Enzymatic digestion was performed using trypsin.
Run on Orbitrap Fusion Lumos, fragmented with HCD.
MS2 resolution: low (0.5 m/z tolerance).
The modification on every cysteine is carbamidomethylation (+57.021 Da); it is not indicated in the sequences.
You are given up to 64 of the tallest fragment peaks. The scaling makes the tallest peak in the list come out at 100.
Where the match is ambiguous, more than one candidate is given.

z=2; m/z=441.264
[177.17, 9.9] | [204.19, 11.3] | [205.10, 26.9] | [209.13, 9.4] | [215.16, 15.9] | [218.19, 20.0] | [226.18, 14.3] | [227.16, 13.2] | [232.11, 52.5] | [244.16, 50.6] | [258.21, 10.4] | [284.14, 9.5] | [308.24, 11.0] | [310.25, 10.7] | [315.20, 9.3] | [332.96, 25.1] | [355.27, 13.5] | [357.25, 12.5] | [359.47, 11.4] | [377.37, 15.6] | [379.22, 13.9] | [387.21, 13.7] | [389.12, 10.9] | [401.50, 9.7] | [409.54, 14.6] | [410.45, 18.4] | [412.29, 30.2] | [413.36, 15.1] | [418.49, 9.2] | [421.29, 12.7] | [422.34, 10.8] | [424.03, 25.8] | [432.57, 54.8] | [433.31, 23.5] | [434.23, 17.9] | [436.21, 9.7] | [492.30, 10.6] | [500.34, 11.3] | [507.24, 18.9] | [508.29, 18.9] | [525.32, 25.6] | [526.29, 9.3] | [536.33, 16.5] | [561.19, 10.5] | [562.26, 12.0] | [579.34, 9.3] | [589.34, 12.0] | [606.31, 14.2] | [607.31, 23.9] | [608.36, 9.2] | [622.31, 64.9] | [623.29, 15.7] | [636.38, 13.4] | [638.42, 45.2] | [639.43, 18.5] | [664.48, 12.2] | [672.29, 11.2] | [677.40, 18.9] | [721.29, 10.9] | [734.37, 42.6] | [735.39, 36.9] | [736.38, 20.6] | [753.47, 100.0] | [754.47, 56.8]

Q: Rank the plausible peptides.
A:
#1 KDLLGHAK (99%)

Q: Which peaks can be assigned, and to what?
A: 218.19 -> y2 | 355.27 -> y3 | 412.29 -> y4 | 525.32 -> y5 | 638.42 -> y6 | 753.47 -> y7 | 377.37 -> y7²⁺ | 244.16 -> b2 | 357.25 -> b3 | 664.48 -> b6 | 226.18 -> b2-H2O | 432.57 -> precursor-H2O²⁺ | 526.29 -> y5+i | 639.43 -> y6+i | 754.47 -> y7+i

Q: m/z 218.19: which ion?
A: For m/z 218.19, the assignment is y2: the last 2 residues (AK), charge 1+.

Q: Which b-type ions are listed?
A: b2, b3 and b6.

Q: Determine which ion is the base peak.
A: Peak at m/z 753.47, assigned y7: the last 7 residues (DLLGHAK), charge 1+.

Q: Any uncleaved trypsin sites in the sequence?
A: Missed cleavage count: 1; located after K1.